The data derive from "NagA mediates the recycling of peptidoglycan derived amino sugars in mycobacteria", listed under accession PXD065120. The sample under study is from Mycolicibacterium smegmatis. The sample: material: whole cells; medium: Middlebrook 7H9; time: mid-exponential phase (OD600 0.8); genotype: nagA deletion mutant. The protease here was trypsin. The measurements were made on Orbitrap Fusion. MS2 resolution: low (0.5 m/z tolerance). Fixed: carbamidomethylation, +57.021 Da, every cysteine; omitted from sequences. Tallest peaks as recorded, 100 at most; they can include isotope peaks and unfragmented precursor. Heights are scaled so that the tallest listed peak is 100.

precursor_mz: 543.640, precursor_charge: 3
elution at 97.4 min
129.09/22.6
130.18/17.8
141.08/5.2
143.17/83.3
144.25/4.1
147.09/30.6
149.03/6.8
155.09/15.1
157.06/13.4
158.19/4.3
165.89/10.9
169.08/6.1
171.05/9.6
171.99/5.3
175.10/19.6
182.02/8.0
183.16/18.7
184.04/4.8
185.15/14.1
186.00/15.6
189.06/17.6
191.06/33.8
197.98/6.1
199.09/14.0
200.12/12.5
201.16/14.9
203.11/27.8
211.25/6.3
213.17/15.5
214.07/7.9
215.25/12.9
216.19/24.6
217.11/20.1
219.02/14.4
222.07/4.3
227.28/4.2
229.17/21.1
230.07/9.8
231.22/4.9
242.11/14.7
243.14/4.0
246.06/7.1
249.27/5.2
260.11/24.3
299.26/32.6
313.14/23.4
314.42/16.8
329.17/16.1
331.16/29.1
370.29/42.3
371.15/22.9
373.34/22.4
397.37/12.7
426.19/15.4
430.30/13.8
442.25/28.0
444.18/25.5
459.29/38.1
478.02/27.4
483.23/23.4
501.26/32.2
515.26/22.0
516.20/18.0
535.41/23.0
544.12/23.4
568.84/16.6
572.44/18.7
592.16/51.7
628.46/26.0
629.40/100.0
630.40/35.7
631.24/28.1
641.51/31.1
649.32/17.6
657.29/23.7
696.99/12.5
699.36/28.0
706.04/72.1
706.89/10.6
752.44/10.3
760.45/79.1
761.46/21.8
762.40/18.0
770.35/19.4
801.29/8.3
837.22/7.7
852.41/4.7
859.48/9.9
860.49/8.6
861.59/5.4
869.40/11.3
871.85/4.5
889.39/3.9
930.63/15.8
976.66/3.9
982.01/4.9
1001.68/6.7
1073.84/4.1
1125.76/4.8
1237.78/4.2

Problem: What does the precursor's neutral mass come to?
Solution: Computed: 1627.898 Da. Method: (m/z − 1.00728) × 3.

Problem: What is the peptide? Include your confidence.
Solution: LDSQLAAAVMGIQAIK - very strong, 99%

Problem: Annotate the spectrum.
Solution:
* 129.09 = y1-18
* 147.09 = y1
* 201.16 = a2
* 229.17 = b2
* 260.11 = y2
* 331.16 = y3
* 426.19 = b4-18 or b9-18^2
* 430.30 = y8^2
* 442.25 = y4-17
* 444.18 = b4
* 459.29 = y4
* 501.26 = y10^2 or b10^2
* 572.44 = y5
* 628.46 = b6
* 629.40 = y6
* 630.40 = y6 13C
* 657.29 = y13^2
* 699.36 = b7
* 760.45 = y7
* 761.46 = y7 13C
* 770.35 = b8
* 852.41 = b9-17
* 859.48 = y8
* 869.40 = b9
* 930.63 = y9
* 1001.68 = y10

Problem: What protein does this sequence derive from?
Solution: Chorismate synthase (aroC, A0QWQ9), residues 243 to 258.